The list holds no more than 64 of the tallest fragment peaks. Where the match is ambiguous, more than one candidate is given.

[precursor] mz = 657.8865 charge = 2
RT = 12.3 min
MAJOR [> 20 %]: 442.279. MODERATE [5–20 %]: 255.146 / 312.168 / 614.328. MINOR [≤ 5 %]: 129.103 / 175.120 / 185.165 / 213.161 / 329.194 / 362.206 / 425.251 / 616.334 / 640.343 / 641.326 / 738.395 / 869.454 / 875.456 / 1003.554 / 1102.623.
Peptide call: IVVKEGEVVSQK
ID confidence: 90%
Also possible: none in contention
Modifications: none; Calculated mass: 1313.7555 Da; Error: +2.3 ppm; Share of listed intensity explained: 6%; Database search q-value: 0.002; Source protein: Large ribosomal subunit protein uL10 (rpl10, Q6M0L1); Organism: Methanococcus maripaludis; Residues the ladder does not order: I1-V2, E5-V9, S10-K12
Annotation: 129.103 = y_1-H2O | 185.165 = a_2 | 213.161 = b_2 | 362.206 = y_3 | 875.456 = y_8 | 1003.554 = y_9 | 1102.623 = y_10

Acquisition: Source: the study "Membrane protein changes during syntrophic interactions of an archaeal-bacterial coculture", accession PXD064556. Organisms in this study: Nitratidesulfovibrio vulgaris str. Hildenborough and Methanococcus maripaludis S2. Experimental condition: material: whole cells; medium: CCMA medium, anaerobic, 37 °C; time: stationary phase. Digestion was done with trypsin. Run on Orbitrap Exploris 480, fragmented with HCD.